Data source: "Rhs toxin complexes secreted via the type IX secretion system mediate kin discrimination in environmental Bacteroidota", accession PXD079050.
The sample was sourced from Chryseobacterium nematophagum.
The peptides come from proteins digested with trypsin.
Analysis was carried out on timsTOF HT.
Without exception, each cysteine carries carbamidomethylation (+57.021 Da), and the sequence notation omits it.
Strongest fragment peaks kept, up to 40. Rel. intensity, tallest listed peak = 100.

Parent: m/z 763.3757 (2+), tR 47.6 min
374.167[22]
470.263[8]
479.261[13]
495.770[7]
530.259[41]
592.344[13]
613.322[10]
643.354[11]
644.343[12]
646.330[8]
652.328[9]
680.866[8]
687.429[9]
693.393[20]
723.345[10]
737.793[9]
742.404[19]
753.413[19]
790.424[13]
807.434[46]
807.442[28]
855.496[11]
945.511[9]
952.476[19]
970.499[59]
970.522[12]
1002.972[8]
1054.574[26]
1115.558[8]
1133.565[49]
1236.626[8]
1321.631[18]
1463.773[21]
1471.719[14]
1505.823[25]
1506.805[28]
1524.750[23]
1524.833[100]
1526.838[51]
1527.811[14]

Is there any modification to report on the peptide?
No, nothing to report.

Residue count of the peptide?
13 residues long.

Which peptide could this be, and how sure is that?
GFSTYYNTLFNAK
Estimated confidence: high

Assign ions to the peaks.
| m/z | ion |
|---|---|
| 479.261 | y4 |
| 592.344 | y5 |
| 693.393 | y6 |
| 807.434 | y7 |
| 970.499 | y8 |
| 1133.565 | y9 |
| 1321.631 | y11 |
| 1115.558 | y9-H2O |

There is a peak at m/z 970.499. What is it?
m/z 970.499: y8, the last 8 residues (YNTLFNAK), charge 1+.